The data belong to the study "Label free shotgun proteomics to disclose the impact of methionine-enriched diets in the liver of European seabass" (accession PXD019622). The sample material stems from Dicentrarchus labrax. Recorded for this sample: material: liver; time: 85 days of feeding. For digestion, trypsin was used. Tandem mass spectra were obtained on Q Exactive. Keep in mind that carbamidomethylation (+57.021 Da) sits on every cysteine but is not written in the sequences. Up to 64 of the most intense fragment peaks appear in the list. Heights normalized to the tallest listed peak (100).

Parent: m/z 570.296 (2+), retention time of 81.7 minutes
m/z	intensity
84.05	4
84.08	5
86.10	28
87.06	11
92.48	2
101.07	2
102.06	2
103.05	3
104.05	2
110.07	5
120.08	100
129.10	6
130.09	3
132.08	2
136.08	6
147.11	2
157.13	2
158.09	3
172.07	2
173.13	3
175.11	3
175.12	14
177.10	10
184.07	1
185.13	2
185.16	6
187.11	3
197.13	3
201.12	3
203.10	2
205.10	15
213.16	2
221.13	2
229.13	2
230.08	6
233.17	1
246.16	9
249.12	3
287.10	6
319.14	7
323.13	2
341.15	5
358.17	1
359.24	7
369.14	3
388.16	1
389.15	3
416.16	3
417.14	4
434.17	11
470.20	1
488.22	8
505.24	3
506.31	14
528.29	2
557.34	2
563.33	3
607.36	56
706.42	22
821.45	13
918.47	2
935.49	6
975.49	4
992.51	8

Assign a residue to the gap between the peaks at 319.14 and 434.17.
Observed difference: 115.03. Matching residue: aspartate (D). Residue mass: 115.03.

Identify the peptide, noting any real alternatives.
FGNDVTFLAR
Certainty: firm
Next best: none found

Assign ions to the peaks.
y(1) = 175.12, y(2) = 246.16, y(3) = 359.24, y(4) = 506.31, y(5) = 607.36, y(6) = 706.42, y(7) = 821.45, y(8) = 935.49, y(9) = 992.51, b(2) = 205.10, b(3) = 319.14, b(4) = 434.17, y(1)-NH3 = 158.09, y(2)-NH3 = 229.13, y(8)-NH3 = 918.47, y(9)-NH3 = 975.49, b(4)-H2O = 416.16, b(4)-NH3 = 417.14, a(2) = 177.10, internal-LA-CO = 157.13, internal-GN = 172.07, internal-VT-CO = 173.13, internal-LA = 185.13, internal-VT = 201.12, internal-TF-CO = 221.13, internal-ND = 230.08, internal-TF = 249.12, internal-GND = 287.10, imm. L/I = 86.10, imm. N = 87.06, imm. F = 120.08